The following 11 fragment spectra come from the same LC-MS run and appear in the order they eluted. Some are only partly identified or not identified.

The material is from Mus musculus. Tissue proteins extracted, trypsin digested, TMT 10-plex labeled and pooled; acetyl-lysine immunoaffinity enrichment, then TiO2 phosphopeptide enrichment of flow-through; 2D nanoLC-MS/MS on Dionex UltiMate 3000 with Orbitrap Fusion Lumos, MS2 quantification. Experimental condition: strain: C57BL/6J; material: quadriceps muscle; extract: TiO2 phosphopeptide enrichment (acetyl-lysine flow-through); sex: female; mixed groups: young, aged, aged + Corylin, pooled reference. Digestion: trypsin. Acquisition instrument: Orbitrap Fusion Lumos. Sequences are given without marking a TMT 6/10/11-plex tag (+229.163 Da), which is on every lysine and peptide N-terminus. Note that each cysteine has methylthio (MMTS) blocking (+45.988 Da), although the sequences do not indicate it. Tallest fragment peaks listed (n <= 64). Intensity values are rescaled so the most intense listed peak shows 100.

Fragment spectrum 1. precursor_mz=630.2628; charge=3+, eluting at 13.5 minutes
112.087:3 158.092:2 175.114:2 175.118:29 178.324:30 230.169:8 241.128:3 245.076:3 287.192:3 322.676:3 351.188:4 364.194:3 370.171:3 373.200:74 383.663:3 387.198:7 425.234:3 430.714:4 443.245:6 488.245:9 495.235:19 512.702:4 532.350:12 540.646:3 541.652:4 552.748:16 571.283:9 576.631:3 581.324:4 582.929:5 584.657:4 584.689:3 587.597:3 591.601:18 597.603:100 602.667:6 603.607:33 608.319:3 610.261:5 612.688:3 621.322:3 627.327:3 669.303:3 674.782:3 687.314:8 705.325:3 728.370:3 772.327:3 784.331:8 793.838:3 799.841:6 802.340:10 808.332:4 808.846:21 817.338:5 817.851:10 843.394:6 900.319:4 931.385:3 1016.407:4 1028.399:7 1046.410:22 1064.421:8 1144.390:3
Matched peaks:
175.12	y1 +R
387.20	y3 +PD
488.25	y4 +T
322.68	y5(2+) +R
373.20	y6(2+) +T
430.71	y7(2+) +D
495.24	y8(2+) +E
552.75	y9(2+) +D
610.26	y10(2+) +D
674.78	y11(2+) +E
287.19	b1 +G
900.32	b6
1144.39	b8 +ED
158.09	y1-NH3
370.17	y3-NH3
728.37	y6-NH3
364.19	y6-H2O(2+)
843.39	y7-NH3
443.25	b3-H3PO4
687.31	b5-H3PO4
802.34	b6-H3PO4
931.39	b7-H3PO4
1046.41	b8-H3PO4
808.85	b13-H3PO4(2+)
597.60	precursor-H3PO4(3+)
245.08	internal-ED
112.09	immonium R-NH3
230.17	whole tag
Rank 1: GSS[+79.9663]EDDEDTRTPDR
Certainty: 0.55
Alternatives: GS[+79.9663]SEDDEDTRTPDR - 0.40
Too few site-determining ions to place the modification firmly.
From protein: LEM domain-containing protein 2 (Lemd2, Q6DVA0)

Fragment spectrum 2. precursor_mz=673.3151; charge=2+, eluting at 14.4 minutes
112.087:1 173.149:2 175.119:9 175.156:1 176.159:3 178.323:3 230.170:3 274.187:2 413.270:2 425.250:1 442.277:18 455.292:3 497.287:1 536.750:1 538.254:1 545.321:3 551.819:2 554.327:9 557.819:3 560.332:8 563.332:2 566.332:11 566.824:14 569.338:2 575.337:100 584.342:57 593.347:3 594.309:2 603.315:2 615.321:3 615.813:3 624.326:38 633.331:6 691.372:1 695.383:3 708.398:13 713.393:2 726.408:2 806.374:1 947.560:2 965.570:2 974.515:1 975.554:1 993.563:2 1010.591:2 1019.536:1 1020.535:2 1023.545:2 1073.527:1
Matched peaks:
175.12	y1 +R
274.19	y2 +V
442.28	y4 +PA
425.25	y4-NH3
695.38	y7-H3PO4
455.29	b2-H3PO4
806.37	b5-H3PO4
1073.53	b8-H3PO4
624.33	precursor-H3PO4(2+)
112.09	immonium R-NH3
230.17	whole tag
Rank 1: S[+79.9663]RPSS[+79.9663]PAVR
Certainty: 0.90
Alternatives: S[+79.9663]RPS[+79.9663]SPAVR - 0.10
Too few site-determining ions to place the modification firmly.
Modified residues: phosphorylation on S1 and phosphorylation on S5
Chemical formula: C47[13C]4H91N16[15N]O21P2
From protein: Zinc finger Ran-binding domain-containing protein 2 (Zranb2, Q9R020)

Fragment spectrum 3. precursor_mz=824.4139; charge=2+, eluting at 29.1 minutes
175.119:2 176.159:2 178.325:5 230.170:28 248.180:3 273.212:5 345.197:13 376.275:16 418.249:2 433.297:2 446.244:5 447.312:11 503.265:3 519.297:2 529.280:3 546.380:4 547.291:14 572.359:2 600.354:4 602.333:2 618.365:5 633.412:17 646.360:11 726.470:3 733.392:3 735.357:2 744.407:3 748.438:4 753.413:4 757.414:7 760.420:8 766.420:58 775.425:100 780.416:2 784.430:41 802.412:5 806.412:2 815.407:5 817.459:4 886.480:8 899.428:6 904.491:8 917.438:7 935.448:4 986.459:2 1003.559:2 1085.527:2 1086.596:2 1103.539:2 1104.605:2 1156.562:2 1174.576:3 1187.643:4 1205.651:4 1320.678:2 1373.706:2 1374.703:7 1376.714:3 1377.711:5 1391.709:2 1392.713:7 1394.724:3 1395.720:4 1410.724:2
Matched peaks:
376.28	y1 +K
447.31	y2 +A
546.38	y3 +V
633.41	y4 +S
748.44	y5 +D
345.20	b1 +D
446.24	b2 +T
547.29	b3 +T
646.36	b4 +V
733.39	b5 +S
817.46	y6-H3PO4
904.49	y7-H3PO4
1003.56	y8-H3PO4
1104.61	y9-H3PO4
1205.65	y10-H3PO4
529.28	b3-H2O
802.41	b6-H3PO4
917.44	b7-H3PO4
1103.54	b9-H3PO4
1174.58	b10-H3PO4
418.25	a2
519.30	a3
618.37	a4
775.43	precursor-H3PO4(2+)
815.41	precursor-H2O(2+)
230.17	whole tag
Rank 1: DTTVSS[+79.9663]DSVAK
Certainty: 0.98
Alternatives: none found
Modified residues: phosphorylation on S6
Chemical formula: C60[13C]8H117N14[15N]2O28P
From protein: Titin (Ttn, A2ASS6)

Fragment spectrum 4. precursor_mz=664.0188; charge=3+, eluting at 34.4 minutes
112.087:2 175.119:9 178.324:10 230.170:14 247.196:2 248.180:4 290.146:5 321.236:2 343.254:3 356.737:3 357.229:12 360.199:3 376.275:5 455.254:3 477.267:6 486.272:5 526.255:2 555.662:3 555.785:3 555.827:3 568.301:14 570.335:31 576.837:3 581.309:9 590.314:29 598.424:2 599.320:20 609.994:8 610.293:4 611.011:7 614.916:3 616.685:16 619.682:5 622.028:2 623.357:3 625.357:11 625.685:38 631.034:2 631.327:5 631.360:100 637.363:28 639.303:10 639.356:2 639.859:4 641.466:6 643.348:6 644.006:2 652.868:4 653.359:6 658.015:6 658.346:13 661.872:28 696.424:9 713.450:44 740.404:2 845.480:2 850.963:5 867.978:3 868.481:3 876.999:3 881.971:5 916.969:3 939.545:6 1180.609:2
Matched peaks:
175.12	y1 +R
360.20	y4 +GGA
570.34	y6 +PL
526.26	y10(2+)
639.30	y12(2+) +PE
343.25	b1 +L
598.42	b3 +VR
713.45	b4 +D
357.23	b4(2+)
939.55	b6 +PE
576.84	b8(2+) +GR
639.36	y7-H3PO4
740.40	y8-H3PO4
477.27	y10-H3PO4(2+)
590.31	y12-H3PO4(2+)
696.42	b4-NH3
661.87	b10-H3PO4(2+)
631.36	precursor-H3PO4(3+)
658.02	precursor-H2O(3+)
658.35	precursor-NH3(3+)
112.09	immonium R-NH3
230.17	whole tag
Rank 1: LVRDPEGRTS[+79.9663]PLGGAR
Certainty: 0.95
Alternatives: none found
Modified residues: phosphorylation on S10
Chemical formula: C78[13C]4H142N26[15N]O28P
From protein: Proline rich basic protein 1 (Prob1, A0A087WR45)

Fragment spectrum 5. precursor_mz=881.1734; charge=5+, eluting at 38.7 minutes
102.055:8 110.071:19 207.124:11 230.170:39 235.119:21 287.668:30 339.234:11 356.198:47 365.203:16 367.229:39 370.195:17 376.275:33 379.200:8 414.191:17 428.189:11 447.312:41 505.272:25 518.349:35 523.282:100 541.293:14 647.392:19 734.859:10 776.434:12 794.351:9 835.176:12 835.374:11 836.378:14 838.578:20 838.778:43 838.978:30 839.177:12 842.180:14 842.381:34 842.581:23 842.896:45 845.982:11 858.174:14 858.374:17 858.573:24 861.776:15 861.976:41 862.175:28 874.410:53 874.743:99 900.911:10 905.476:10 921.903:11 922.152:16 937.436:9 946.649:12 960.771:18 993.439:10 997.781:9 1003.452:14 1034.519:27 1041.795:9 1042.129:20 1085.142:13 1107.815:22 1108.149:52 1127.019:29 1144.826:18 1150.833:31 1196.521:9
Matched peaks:
376.28	y1 +K
447.31	y2 +A
518.35	y3 +A
647.39	y4 +E
776.43	y5 +E
905.48	y6 +E
1034.52	y7 +E
734.86	y10(2+) +RYD
842.90	y12(2+) +SE
993.44	y15(2+) +GED
1127.02	y18(2+) +GPL
874.41	y21(3+) +PRD
1003.45	y24(3+) +EEE
1041.80	y25(3+) +D
367.23	b1 +H
428.19	b5(2+)
523.28	b3-H3PO4
379.20	b5-H3PO4(2+)
339.23	a1
102.06	immonium E
110.07	immonium H
230.17	whole tag
874.74	y21(3+) 13C
1042.13	y25(3+) 13C
Rank 1: HSS[+79.9663]PHQS[+79.9663]EDEEEPRDGPLGEDSERYDEEEEAAK
Certainty: 0.80
Alternatives: HS[+79.9663]SPHQS[+79.9663]EDEEEPRDGPLGEDSERYDEEEEAAK - 0.15
Too few site-determining ions to place the modification firmly.
From protein: Glycogen [starch] synthase, muscle (Gys1, Q9Z1E4)

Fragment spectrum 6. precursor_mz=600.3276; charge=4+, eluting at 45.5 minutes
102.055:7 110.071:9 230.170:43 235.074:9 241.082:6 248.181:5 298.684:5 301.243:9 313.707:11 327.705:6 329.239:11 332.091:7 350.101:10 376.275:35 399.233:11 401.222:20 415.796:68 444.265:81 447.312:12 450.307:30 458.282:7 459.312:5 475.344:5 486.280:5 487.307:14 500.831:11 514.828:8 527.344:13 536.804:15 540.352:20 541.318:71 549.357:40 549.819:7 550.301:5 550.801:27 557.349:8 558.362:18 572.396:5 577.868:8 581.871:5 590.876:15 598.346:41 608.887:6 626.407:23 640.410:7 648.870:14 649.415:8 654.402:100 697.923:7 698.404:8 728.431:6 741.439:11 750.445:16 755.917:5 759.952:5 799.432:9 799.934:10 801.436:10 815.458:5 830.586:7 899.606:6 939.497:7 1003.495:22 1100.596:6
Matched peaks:
376.28	y1 +K
830.59	y3 +PK
415.80	y3(2+)
549.82	y5(2+) +TS[+79.9663]
598.35	y6(2+) +P
399.23	y6(3+)
648.87	y7(2+) +T
698.40	y8(2+) +V
755.92	y9(2+) +D
799.43	y10(2+) +S
329.24	b1 +V
444.27	b2 +D
541.32	b3 +P
654.40	b4 +I
801.44	b5 +M[+15.9949]
1003.50	b7 +SD
899.61	y4-H3PO4
450.31	y4-H3PO4(2+)
500.83	y5-H3PO4(2+)
549.36	y6-H3PO4(2+)
649.42	y8-H3PO4(2+)
750.45	y10-H3PO4(2+)
939.50	b7-CH4SO
301.24	a1
626.41	a4
235.07	internal-M[+15.9949]S
332.09	internal-M[+15.9949]SD-H2O
350.10	internal-M[+15.9949]SD
230.17	whole tag
799.93	y10(2+) 13C
Rank 1: VDPIM[+15.9949]SDVTPTS[+79.9663]PKK
Certainty: 0.98
Alternatives: none found
Modified residues: oxidation on M5 and phosphorylation on S12
Chemical formula: C94[13C]12H180N20[15N]3O34PS
From protein: Nascent polypeptide-associated complex subunit alpha, muscle-specific form (Naca, P70670)

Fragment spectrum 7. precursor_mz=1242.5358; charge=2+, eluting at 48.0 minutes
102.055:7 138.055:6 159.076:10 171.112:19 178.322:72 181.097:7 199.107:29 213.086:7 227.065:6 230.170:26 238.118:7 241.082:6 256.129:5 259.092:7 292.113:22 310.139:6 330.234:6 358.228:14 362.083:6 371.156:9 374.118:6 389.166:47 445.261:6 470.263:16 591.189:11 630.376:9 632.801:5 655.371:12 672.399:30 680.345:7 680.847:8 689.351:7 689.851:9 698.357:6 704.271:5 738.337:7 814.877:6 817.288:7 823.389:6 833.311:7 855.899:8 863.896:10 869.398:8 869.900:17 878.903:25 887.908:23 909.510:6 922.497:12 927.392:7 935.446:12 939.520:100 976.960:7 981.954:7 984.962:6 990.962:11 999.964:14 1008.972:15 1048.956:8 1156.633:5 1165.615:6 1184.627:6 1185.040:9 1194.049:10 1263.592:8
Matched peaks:
292.11	y3 +TGD
389.17	y4 +P
358.23	b1 +Q
445.26	b2 +S
672.40	b4 +AR
1263.59	b9
738.34	b11(2+) +PD
927.39	b14(2+) +CTQ
371.16	y4-H2O
655.37	b4-NH3
939.52	b7-H3PO4
1165.62	b9-H3PO4
689.35	b11-H3PO4(2+)
330.23	a1
238.12	internal-PTG-H2O
256.13	internal-PTG
362.08	internal-PDC
591.19	internal-PDCTQ
704.27	internal-PDCTQL
102.06	immonium E
230.17	whole tag
689.85	b11-H3PO4(2+) 13C
Rank 1: QSARPST[+79.9663]PEPDCTQLEPTGD
Certainty: 0.70
Alternatives: QSARPS[+79.9663]TPEPDCTQLEPTGD - 0.20
Too few site-determining ions to place the modification firmly.
From protein: TBC1 domain family member 1 (Tbc1d1, Q60949)

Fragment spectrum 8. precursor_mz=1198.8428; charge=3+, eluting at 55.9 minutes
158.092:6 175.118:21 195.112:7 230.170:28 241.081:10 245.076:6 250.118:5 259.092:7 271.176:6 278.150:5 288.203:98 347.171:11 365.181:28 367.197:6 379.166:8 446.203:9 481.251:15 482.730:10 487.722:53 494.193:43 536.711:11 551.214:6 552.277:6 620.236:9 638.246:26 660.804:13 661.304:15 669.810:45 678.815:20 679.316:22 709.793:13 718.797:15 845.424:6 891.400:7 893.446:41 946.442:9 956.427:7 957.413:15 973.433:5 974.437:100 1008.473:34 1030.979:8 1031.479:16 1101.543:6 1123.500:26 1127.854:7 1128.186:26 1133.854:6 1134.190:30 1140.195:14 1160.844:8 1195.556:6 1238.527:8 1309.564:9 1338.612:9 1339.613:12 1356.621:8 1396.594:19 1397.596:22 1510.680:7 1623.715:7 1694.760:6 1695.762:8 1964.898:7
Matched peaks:
175.12	y1 +R
288.20	y2 +L
893.45	y7
1008.47	y8 +D
1123.50	y9 +D
1238.53	y10 +D
1309.56	y11 +A
1396.59	y12 +S
1623.72	y14 +NL
1694.76	y15 +A
1030.98	y19(2+)
379.17	b1 +C
494.19	b2 +D
551.21	b3 +G
638.25	b4 +S
891.40	b6 +PR
446.20	b6(2+)
536.71	b7(2+) +T[+79.9663]
158.09	y1-NH3
271.18	y2-NH3
365.18	y6-NH3(2+)
620.24	b4-H2O
974.44	b7-H3PO4
487.72	b7-H3PO4(2+)
718.80	b11-H3PO4(2+)
195.11	internal-PP
367.20	internal-PPAT
552.28	internal-PPATAN
230.17	whole tag
1031.48	y19(2+) 13C
1397.60	y12 13C
1695.76	y15 13C
Rank 1: CDGSPRT[+79.9663]PPST[+79.9663]PPATANLSADDDFQNTDLR
Certainty: 0.60
Alternatives: CDGSPRT[+79.9663]PPSTPPAT[+79.9663]ANLSADDDFQNTDLR - 0.20; CDGSPRT[+79.9663]PPS[+79.9663]TPPATANLSADDDFQNTDLR - 0.15
Too few site-determining ions to place the modification firmly.
From protein: Deoxynucleoside triphosphate triphosphohydrolase SAMHD1 (Samhd1, Q60710)

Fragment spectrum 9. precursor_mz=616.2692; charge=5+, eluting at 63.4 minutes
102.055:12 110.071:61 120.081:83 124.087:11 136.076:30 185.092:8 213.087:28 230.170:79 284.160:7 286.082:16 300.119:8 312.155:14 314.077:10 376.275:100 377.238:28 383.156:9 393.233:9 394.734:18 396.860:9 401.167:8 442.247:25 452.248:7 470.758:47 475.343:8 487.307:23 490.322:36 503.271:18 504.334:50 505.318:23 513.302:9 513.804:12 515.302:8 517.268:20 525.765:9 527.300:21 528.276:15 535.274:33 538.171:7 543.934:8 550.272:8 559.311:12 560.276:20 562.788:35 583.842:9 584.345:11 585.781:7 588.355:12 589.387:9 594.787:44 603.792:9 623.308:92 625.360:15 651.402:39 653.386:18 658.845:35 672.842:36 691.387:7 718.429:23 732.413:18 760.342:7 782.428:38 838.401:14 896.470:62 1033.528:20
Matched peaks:
376.28	y1 +K
504.33	y2 +Q
651.40	y3 +F
394.73	y4(2+) +H
452.25	y5(2+) +D
525.77	y6(2+) +M[+15.9949]
377.24	b1 +F
490.32	b2 +I
653.39	b3 +Y
782.43	b4 +E
896.47	b5 +N
1033.53	b6 +H
517.27	b6(2+)
623.31	b8(2+) +PD
672.84	b9(2+) +V
487.31	y2-NH3
560.28	y7-H3PO4(2+)
603.79	y8-H3PO4(2+)
838.40	b12-H3PO4(2+)
185.09	internal-PD-CO
213.09	internal-PD
312.16	internal-PDV
102.06	immonium E
110.07	immonium H
120.08	immonium F
136.08	immonium Y
230.17	whole tag
Rank 1: FIYENHPDVFS[+79.9663]DSS[+79.9663]M[+15.9949]DHFQK
Certainty: 0.85
Alternatives: FIYENHPDVFS[+79.9663]DS[+79.9663]SM[+15.9949]DHFQK - 0.10
Too few site-determining ions to place the modification firmly.
Modified residues: phosphorylation on S11, phosphorylation on S14 and oxidation on M15
Chemical formula: C126[13C]8H193N29[15N]2O46P2S
From protein: Myozenin-1 (Myoz1, Q9JK37)

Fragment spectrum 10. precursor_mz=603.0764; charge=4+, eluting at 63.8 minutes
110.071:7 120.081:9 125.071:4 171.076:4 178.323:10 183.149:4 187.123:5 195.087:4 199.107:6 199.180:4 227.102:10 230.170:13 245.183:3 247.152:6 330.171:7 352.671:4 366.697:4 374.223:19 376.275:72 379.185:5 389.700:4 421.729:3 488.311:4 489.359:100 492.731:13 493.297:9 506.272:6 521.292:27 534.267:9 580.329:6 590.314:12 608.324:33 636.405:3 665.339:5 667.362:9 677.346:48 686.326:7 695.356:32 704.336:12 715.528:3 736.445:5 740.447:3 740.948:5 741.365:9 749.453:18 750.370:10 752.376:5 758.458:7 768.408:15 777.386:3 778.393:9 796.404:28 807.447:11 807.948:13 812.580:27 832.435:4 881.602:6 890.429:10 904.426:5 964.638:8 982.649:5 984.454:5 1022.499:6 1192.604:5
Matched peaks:
376.28	y1 +K
489.36	y2 +L
245.18	y2(2+)
715.53	y4 +LL
812.58	y5 +P
807.45	y12(2+)
374.22	b2 +GS
521.29	b3 +F
608.32	b4 +S
695.36	b5 +S
796.40	b6 +T
1022.50	b8 +PE
1192.60	b10 +LG
665.34	b11(2+) +H
904.43	b15(2+)
881.60	y6-H3PO4
982.65	y7-H3PO4
758.46	y12-H3PO4(2+)
590.31	b4-H2O
677.35	b5-H2O
778.39	b6-H2O
750.37	b13-H3PO4(2+)
493.30	a3
580.33	a4
667.36	a5
768.41	a6
195.09	internal-GH
199.11	internal-TP
227.10	internal-PE
534.27	internal-PELGH
110.07	immonium H
120.08	immonium F
230.17	whole tag
807.95	y12(2+) 13C
Rank 1: GSFSSTPELGHTS[+79.9663]PLLLK
Certainty: 0.95
Alternatives: none found
Modified residues: phosphorylation on S13
Chemical formula: C100[13C]8H176N23[15N]2O34P
From protein: Cardiomyopathy-associated protein 5 (Cmya5, E9QLJ0)

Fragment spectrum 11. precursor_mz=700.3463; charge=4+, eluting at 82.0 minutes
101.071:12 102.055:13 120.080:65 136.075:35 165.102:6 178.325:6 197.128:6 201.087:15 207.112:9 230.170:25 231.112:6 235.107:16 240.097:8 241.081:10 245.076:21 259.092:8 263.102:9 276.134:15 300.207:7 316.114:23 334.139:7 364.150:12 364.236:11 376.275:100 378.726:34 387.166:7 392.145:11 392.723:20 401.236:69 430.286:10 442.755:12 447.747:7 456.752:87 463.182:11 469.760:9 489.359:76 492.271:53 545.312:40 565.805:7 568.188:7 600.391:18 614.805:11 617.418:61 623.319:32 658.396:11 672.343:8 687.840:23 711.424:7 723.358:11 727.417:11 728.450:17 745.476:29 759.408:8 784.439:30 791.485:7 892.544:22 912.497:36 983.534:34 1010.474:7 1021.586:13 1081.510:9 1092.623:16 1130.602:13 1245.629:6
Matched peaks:
376.28	y1 +K
489.36	y2 +L
617.42	y3 +Q
745.48	y4 +Q
892.54	y5 +F
1021.59	y6 +E
1092.62	y7 +A
430.29	b2 +SL
545.31	b3 +D
658.40	b4 +L
1010.47	b7 +S[+79.9663]GQ
1081.51	b8 +A
600.39	y3-NH3
728.45	y4-NH3
727.42	b5-H3PO4
784.44	b6-H3PO4
912.50	b7-H3PO4
983.53	b8-H3PO4
1130.60	b9-H3PO4
1245.63	b10-H3PO4
201.09	internal-EA
207.11	internal-AY-CO
235.11	internal-AY
245.08	internal-DE
263.10	internal-FD
276.13	internal-FQ
316.11	internal-DEA
334.14	internal-AFD
364.15	internal-EAY
392.15	internal-FDE
463.18	internal-AFDE
101.07	immonium Q
102.06	immonium E
120.08	immonium F
136.08	immonium Y
230.17	whole tag
Rank 1: SLDLS[+79.9663]GQAFDEAYAEFQQLK
Certainty: 0.99
Alternatives: none found
Modified residues: phosphorylation on S5
Chemical formula: C117[13C]8H191N26[15N]2O42P
From protein: Myomesin 2 (Myom2, Q14BI5)